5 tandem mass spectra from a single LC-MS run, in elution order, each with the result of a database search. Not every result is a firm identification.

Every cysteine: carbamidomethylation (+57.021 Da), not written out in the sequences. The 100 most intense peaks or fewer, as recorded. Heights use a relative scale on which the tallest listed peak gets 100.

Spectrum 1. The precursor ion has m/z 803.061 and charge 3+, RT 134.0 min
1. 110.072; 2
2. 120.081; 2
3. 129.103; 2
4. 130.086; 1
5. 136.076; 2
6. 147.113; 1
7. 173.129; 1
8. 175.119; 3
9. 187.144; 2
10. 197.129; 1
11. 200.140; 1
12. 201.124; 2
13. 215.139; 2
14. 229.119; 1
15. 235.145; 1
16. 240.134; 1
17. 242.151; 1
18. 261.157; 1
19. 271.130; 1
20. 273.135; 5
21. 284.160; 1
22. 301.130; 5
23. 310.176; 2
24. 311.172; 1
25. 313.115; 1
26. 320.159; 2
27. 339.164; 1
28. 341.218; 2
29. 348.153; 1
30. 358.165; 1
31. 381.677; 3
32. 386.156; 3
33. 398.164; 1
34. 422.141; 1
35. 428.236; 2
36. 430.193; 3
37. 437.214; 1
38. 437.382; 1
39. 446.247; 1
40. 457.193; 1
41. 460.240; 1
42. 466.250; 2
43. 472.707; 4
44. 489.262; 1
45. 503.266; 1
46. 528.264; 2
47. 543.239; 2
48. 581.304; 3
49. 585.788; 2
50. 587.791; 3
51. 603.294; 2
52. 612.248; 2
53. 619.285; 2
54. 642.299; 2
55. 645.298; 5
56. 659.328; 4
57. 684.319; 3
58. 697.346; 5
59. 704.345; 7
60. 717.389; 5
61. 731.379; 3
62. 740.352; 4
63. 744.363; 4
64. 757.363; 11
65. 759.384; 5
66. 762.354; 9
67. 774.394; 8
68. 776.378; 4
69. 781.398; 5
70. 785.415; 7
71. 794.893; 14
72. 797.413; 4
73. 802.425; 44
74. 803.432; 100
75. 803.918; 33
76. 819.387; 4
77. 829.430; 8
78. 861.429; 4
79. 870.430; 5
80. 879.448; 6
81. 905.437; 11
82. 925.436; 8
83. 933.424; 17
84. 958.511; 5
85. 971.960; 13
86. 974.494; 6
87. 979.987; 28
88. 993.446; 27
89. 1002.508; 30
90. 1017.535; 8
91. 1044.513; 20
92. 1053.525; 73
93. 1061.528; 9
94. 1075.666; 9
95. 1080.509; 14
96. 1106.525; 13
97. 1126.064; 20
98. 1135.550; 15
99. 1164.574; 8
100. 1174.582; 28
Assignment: HYFSNTHGLIFVIDSNDRDR selected as M+1
ID confidence: 90%
Explained intensity: 27%
Measured neutral mass: 2406.161 Da (M+1 peak)
Peak labels:
- immonium H, 110.072
- immonium F, 120.081
- immonium Y, 136.076
- y1+, 175.119
- a2+, 273.135
- b2+, 301.130
- y6++, 381.677
- y3-H2O+, 428.236
- b3-H2O+, 430.193
- y3+, 446.247
- b8++, 472.707
- b10++, 585.788
- b11++, 659.328
- y6+, 762.354
- y15++, 879.448
- b17-H2O++, 971.960
- y17++, 979.987
- y18-H2O++, 1044.513
- y18++, 1053.525
- y19-H2O++, 1126.064

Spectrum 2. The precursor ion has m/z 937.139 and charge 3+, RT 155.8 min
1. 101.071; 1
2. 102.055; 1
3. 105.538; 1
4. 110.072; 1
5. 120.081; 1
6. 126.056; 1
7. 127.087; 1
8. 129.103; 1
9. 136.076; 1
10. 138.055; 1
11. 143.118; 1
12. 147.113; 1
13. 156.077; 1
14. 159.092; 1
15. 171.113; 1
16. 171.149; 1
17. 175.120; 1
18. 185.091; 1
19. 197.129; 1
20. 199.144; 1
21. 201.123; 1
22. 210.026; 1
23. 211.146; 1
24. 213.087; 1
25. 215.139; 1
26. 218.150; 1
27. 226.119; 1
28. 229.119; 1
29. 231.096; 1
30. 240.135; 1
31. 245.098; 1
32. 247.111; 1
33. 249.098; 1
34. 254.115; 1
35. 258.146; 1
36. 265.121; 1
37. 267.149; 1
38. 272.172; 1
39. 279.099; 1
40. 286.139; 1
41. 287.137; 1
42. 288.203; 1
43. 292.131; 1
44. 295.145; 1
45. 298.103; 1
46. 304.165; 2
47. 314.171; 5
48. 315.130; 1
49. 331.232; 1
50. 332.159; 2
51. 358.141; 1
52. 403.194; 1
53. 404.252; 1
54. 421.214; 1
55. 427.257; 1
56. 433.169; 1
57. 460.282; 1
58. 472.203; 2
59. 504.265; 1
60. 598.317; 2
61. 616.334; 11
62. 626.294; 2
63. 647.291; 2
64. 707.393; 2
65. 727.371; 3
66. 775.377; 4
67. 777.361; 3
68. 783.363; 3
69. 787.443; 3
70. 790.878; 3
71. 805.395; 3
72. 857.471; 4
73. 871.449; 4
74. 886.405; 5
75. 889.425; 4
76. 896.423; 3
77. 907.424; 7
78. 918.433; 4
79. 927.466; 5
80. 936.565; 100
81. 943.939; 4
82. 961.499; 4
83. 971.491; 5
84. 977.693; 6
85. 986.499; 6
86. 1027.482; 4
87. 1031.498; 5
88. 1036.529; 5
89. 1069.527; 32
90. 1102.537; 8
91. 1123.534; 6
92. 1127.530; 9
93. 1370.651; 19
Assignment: VVDLQDPVTGQTALHMAAANGEEEIAK selected as M+2
ID confidence: 98%
Explained intensity: 28%
Measured neutral mass: 2808.395 Da (M+2 peak)
Peak labels:
- immonium Q, 101.071
- immonium E, 102.055
- immonium H, 110.072
- y1-H2O+, 129.103
- y1+, 147.113
- a2+, 171.149
- b2+, 199.144
- y2-NH3+, 201.123
- y2+, 218.150
- int. VTG-H2O, 240.135
- int. VTG, 258.146
- int. TGQ, 287.137
- b3+, 314.171
- y3+, 331.232
- b4+, 427.257
- y4+, 460.282
- int. DLQD, 472.203
- y7+, 775.377
- y8+, 889.425
- y10+, 1031.498
- b21-H2O++, 1036.529
- y21++, 1069.527
- y11+, 1102.537
- y13+, 1370.651

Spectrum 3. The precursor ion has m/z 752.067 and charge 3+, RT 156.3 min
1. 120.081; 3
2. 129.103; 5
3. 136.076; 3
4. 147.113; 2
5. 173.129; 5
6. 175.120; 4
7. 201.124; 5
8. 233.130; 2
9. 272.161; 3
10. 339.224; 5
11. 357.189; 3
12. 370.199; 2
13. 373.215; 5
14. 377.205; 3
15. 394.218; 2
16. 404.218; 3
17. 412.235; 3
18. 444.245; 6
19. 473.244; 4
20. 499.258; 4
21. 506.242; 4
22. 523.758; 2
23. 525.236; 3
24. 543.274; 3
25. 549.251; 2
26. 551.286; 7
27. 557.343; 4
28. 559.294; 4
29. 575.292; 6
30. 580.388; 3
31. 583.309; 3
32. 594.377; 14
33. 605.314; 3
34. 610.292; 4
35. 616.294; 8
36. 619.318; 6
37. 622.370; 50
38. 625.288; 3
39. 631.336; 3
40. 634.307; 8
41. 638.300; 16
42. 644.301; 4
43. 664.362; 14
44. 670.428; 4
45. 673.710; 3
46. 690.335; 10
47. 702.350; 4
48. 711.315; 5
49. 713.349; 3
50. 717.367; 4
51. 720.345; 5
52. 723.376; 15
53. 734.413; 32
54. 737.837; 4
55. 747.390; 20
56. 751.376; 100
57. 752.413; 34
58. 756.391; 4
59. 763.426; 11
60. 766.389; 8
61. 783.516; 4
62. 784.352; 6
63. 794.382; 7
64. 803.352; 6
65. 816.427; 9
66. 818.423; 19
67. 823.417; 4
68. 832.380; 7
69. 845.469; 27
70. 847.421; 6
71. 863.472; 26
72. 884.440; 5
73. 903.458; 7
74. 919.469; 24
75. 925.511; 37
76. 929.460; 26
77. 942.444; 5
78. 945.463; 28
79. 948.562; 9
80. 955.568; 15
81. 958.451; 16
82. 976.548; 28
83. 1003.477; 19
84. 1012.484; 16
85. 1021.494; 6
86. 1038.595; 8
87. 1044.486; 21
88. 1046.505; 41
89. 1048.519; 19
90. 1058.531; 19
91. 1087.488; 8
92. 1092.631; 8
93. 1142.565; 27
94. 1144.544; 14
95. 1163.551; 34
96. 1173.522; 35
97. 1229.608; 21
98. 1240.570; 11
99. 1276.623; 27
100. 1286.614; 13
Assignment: RAPSPLPGSILDETALQETEK selected as M+2
ID confidence: 99%
Explained intensity: 28%
Measured neutral mass: 2253.179 Da (M+2 peak)
Peak labels:
- y1-H2O+, 129.103
- y1+, 147.113
- y3+, 377.205
- b4-H2O+, 394.218
- b4+, 412.235
- y4+, 506.242
- int. PGSILD, 583.309
- a6+, 594.377
- y5-H2O+, 616.294
- b6+, 622.370
- y5+, 634.307
- y6+, 747.390
- y7+, 818.423
- b9-H2O+, 845.469
- b9+, 863.472
- y8+, 919.469
- a10+, 948.562
- b10+, 976.548
- y9+, 1048.519
- y10+, 1163.551
- y11+, 1276.623

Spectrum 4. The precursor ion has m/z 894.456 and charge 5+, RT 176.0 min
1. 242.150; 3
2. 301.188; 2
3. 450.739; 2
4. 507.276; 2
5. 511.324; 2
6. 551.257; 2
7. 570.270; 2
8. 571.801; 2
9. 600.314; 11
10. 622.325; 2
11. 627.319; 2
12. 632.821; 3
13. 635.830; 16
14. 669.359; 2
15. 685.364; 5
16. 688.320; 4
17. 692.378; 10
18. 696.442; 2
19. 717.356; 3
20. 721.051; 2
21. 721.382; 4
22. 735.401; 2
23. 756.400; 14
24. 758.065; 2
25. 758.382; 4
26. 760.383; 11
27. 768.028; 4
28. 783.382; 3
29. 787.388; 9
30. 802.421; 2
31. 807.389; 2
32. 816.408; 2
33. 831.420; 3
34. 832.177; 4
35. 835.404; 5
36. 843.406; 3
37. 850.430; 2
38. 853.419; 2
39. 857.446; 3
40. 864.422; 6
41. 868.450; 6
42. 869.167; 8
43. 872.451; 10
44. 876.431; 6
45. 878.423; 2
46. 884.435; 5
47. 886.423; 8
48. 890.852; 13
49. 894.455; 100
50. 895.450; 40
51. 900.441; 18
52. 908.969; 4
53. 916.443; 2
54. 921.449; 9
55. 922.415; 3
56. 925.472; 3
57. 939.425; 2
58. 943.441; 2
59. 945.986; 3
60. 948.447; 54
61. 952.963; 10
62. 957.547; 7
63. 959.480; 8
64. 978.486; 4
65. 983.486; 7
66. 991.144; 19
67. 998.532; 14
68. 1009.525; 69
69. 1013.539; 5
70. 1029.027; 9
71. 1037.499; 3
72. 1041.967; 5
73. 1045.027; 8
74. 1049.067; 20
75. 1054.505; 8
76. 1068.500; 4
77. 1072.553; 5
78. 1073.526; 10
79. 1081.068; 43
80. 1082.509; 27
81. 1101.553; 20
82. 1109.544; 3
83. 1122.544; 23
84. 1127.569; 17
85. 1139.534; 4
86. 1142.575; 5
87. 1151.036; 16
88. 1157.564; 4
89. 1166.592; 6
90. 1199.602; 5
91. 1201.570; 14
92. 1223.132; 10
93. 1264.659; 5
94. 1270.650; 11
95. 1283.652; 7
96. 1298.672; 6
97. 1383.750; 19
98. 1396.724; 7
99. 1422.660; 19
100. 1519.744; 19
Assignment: ALNDHHVLLEGALLKPNMVTHGSDCPKPASHEEIAFYTVR selected as M+1
ID confidence: 50%
Competing matches: ALNDHHVLLEGALLKPN(+0.98)MVTHGSDCPKPASHEEIAFYTVR 45%
Measured neutral mass: 4467.244 Da (M+1 peak)
Peak labels (best match):
- int. GAL, 242.150
- b8++, 450.739
- b9++, 507.276
- b5+, 551.257
- b10++, 571.801
- b11++, 600.314
- b12-NH3++, 627.319
- y10++, 632.821
- b12++, 635.830
- y5+, 685.364
- b6+, 688.320
- b13++, 692.378
- y6+, 756.400
- y13++, 760.383
- b7+, 787.388
- prec-NH3^5, 890.852
- y25+++, 948.447
- y16++, 952.963
- b27+++, 983.486
- y26+++, 991.144
- y8+, 998.532
- b9+, 1013.539
- y19-H2O++, 1073.526
- y19++, 1082.509
- y9-H2O+, 1109.544
- y9+, 1127.569
- b10+, 1142.575
- y20++, 1151.036
- b11+, 1199.602
- y21++, 1201.570
- b12+, 1270.650
- b13+, 1383.750
- y13+, 1519.744

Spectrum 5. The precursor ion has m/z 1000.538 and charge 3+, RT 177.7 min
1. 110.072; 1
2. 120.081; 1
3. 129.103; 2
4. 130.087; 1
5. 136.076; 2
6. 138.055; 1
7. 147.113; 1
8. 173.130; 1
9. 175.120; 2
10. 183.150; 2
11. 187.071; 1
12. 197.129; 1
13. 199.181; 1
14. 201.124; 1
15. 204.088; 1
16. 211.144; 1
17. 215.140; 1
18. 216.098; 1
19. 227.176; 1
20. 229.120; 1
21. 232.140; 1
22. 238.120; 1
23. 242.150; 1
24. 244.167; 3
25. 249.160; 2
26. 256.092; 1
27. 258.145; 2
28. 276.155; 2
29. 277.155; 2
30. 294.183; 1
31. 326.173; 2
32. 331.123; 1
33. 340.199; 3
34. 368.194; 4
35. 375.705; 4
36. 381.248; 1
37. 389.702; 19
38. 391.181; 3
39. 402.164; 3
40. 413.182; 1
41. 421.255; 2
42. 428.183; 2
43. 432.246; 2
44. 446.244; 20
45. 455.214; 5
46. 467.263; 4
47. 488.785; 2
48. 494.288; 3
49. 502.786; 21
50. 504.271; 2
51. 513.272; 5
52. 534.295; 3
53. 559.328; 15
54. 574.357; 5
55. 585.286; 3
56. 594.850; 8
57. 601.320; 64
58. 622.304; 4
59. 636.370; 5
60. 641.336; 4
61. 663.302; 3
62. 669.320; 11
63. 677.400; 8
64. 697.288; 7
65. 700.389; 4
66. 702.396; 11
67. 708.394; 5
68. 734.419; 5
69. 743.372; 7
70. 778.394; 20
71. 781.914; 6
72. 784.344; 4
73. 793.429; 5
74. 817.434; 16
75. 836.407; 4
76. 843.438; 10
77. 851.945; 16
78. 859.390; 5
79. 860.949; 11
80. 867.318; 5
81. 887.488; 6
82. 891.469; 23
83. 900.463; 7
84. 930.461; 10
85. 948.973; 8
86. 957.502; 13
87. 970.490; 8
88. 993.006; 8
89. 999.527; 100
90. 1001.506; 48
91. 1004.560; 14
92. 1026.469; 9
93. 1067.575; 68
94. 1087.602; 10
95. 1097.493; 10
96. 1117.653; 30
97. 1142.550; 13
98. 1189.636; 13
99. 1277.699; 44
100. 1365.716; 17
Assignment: QRLDAGHIILATGSEASPLPGNVVPIDEK selected as M+2
ID confidence: 99%
Explained intensity: 55%
Measured neutral mass: 2998.592 Da (M+2 peak)
Peak labels:
- immonium H, 110.072
- y1-H2O+, 129.103
- y1-NH3+, 130.087
- y1+, 147.113
- int. PL-CO, 183.150
- int. DA, 187.071
- int. VP, 197.129
- int. II-CO, 199.181
- int. LD-CO, 201.124
- int. PL, 211.144
- int. II, 227.176
- int. LD, 229.120
- y2-H2O+, 258.145
- y2+, 276.155
- int. PID, 326.173
- int. PGNV, 368.194
- b7++, 389.702
- y3+, 391.181
- int. GHII, 421.255
- b8++, 446.244
- int. PIDE, 455.214
- int. PGNVV, 467.263
- b9++, 502.786
- y4+, 504.271
- b4+, 513.272
- y10++, 534.295
- b10++, 559.328
- b11++, 594.850
- y5+, 601.320
- b12-H2O++, 636.370
- b6+, 641.336
- y6+, 700.389
- b14-H2O++, 708.394
- b7+, 778.394
- b15++, 781.914
- b16++, 817.434
- b17-H2O++, 851.945
- b17++, 860.949
- b8+, 891.469
- b18-H2O++, 900.463
- b19-NH3++, 957.502
- b9+, 1004.560
- y10+, 1067.575
- b10+, 1117.653
- y12+, 1277.699

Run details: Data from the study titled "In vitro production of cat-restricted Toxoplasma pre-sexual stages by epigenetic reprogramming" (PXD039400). The study's record names Homo sapiens and Toxoplasma gondii RH. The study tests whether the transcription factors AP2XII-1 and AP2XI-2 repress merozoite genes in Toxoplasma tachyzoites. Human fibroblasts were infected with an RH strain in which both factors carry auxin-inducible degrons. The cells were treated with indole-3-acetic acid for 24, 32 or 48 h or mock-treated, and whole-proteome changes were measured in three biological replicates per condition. The sample: strain: RH AP2XII-1 mAID / AP2XI-2 mAID; material: infected human foreskin fibroblast cells; genotype: AP2XII-1 and AP2XI-2 conditional double knockdown (auxin-inducible degron); treatment: indole-3-acetic acid (AP2 depletion); time: 48 h; medium: DMEM with 10% fetal bovine serum. Proteins were digested with trypsin. The instrument used was Q Exactive HF.